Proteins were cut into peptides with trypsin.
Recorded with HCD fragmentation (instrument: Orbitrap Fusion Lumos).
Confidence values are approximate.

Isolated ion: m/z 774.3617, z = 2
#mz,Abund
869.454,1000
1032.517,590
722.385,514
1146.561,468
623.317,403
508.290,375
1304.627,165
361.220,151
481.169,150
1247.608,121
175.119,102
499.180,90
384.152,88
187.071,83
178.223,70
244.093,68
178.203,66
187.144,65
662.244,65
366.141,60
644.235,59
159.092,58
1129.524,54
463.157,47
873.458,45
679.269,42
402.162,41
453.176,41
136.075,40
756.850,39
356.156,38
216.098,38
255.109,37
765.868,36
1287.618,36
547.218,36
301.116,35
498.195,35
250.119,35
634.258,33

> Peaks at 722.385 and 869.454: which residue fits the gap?
For a gap of 147.069, the match is phenylalanine (F), with residue mass 147.068.

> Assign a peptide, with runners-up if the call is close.
GGEGTNYFVDFSVR
Certainty: 0.99

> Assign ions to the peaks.
136.075  imm. Y
175.119  y1
187.071  internal-GE
216.098  a3
244.093  b3
301.116  b4
361.220  y3
384.152  b5-H2O
402.162  b5
498.195  b6-H2O
499.180  b6-NH3
508.290  y4
623.317  y5
662.244  b7-NH3
679.269  b7
722.385  y6
869.454  y7
1032.517  y8
1129.524  y9-NH3
1146.561  y9
1247.608  y10
1304.627  y11

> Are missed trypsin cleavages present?
None present.

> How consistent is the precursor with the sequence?
The mass error is +2.3 ppm, as the calculated m/z is 774.3599.

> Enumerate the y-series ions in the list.
y1, y3, y4, y5, y6, y7, y8, y9, y10 and y11.

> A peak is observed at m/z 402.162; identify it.
The m/z 402.162 peak is b5, meaning the first 5 residues (GGEGT), charge 1+.